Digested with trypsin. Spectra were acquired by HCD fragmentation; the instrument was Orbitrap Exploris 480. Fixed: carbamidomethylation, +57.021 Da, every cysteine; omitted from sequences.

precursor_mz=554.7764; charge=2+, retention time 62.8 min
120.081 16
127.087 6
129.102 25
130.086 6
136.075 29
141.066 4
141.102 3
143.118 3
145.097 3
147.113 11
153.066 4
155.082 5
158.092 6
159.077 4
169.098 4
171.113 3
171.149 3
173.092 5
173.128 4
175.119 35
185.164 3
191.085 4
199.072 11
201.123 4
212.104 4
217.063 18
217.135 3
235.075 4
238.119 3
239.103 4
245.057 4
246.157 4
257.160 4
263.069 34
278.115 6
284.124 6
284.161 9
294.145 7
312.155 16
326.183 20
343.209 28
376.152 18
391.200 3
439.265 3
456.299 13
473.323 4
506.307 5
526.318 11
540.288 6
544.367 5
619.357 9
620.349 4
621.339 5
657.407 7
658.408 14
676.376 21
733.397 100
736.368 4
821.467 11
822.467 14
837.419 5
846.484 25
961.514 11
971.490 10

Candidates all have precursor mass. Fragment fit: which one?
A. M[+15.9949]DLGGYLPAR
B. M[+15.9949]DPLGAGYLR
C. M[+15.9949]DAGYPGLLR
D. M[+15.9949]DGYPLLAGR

Candidate A, M[+15.9949]DLGGYLPAR. The matched b and y ions number 11 for A, 4 for B, 4 for C and 4 for D.

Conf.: confident
Marked peaks: {"immonium Y": 136.075, "PA-CO internal": 141.102, "LG-CO internal": 143.118, "y1-NH3": 158.092, "PA internal": 169.098, "LG internal": 171.113, "y1": 175.119, "b2-CH4SO": 199.072, "a2": 235.075, "b2-H2O": 245.057, "y2": 246.157, "b2": 263.069, "GGY internal": 278.115, "b3-CH4SO": 312.155, "y3-NH3": 326.183, "y3": 343.209, "b3": 376.152, "LGGY internal": 391.200, "y4-NH3": 439.265, "y4": 456.299, "y5": 619.357, "y6": 676.376, "y7": 733.397, "y8": 846.484, "y9": 961.514}